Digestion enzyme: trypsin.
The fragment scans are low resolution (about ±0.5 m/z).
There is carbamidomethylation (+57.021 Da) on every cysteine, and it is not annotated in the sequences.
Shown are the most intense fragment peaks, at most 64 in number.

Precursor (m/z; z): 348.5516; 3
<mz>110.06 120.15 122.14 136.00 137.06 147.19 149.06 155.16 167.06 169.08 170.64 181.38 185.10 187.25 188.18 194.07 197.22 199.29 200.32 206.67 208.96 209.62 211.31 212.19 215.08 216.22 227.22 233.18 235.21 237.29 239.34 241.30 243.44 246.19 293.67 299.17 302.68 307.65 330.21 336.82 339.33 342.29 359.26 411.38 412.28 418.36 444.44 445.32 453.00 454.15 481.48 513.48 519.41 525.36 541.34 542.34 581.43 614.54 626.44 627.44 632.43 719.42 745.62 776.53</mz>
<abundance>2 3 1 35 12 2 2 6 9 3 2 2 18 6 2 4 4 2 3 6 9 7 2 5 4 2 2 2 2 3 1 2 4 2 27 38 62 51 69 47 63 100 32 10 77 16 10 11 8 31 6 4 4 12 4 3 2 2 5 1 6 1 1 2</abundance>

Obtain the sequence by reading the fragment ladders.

The precursor m/z of 348.5516 at charge 3+ translates to a neutral mass of 1042.633 Da.

The y ladder begins at 19.018 (water plus a proton) and is read from the C-terminus:
y 155.16: +136.14 = an unassigned stretch
y 212.19: +57.03 = G
y 299.17: +86.98 = S
y 412.28: +113.11 = L/I
y 525.36: +113.08 = L/I
y 626.44: +101.08 = T
What remains between the final y ion and the whole peptide (MH+)? 417.20 = an unassigned stretch

b ladder as read from the N-terminus, with a proton (1.007) as the base:
b 418.36: +417.35 = an unassigned stretch
b 519.41: +101.05 = T
b 632.43: +113.02 = L/I

Putting the steps together: [gap 417.35]TLLSG[gap 136.14]. This is not a full sequence. Read L as L or I.

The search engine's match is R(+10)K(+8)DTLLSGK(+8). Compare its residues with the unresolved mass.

The gap of 417.35 is R(+10)K(+8)D, calculated 417.245.
The gap of 136.14 is K(+8), calculated 136.109.
The whole peptide comes to 1042.635 Da, against 1042.633 measured.

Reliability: secure, 99%
Peak labels: {"155.16": "y1", "212.19": "y2", "299.17": "y3", "412.28": "y4", "206.67": "y4++", "525.36": "y5", "626.44": "y6", "418.36": "b3", "209.62": "b3++", "519.41": "b4", "632.43": "b5", "445.32": "b8++", "627.44": "y6 isotope"}